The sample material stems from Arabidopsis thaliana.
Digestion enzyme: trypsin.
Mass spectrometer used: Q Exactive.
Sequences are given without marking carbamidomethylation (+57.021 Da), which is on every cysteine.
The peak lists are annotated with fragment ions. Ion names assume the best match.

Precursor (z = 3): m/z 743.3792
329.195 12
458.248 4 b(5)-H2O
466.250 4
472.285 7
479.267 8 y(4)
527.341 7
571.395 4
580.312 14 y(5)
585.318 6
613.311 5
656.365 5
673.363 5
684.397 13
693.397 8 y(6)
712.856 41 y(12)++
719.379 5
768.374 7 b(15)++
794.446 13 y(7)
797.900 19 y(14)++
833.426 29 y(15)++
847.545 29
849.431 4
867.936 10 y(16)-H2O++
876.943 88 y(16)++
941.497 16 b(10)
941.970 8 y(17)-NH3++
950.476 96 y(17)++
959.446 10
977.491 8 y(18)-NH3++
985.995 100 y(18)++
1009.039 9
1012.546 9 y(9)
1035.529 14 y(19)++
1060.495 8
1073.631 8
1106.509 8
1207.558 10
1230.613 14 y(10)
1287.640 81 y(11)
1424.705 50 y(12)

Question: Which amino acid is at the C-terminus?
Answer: Lysine (K)

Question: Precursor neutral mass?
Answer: M = (m/z − 1.00728) × 3 = 2227.116 Da.

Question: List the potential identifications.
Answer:
1. GTVAFSAGLHGW(diox)AFTLTNFAK (fairly confident, 90%)

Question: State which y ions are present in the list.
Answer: y4, y5, y6, y7, y9, y10, y11, y12, y14, y15, y16, y17, y18 and y19.